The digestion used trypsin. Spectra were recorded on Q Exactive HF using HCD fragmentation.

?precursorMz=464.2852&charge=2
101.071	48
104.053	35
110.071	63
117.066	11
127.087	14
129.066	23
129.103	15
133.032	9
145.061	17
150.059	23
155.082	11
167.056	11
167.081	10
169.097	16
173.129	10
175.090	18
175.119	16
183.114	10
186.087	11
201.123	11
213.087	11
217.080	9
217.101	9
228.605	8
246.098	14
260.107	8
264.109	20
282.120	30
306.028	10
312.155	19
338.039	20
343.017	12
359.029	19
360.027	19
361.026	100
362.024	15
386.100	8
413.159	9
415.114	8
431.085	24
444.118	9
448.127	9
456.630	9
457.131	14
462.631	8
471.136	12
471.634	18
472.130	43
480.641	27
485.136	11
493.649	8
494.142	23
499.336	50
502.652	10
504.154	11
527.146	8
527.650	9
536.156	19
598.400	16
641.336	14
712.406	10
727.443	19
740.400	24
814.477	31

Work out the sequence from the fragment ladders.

The precursor, m/z 464.2852 with charge state 2+, has neutral mass 926.556 Da.

The y series goes from the C-terminus, and its starting value is water plus a proton (19.018):
y1 175.119: +156.101 = R
y? 499.336: +324.217 = an unassigned stretch
y? 598.400: +99.064 = V
y? 727.443: +129.043 = E
y? 814.477: +87.034 = S
From the final y ion to the full peptide (MH+): 113.09 = L/I

So far the sequence reads LSEV(324.217 Da)R, with masses in place of the unread parts. L = Leu or Ile.

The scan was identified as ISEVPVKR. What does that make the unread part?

324.217 = PVK (calculated 324.216)
Calculated mass 926.555 Da; observed 926.556 Da.

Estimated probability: 99%
Fragment matches: 499.336 = y4, 814.477 = y7, 312.155 = b3-18, 727.443 = y6, 598.400 = y5, 175.119 = y1, 201.123 = b2, 173.129 = a2, 183.114 = b2-18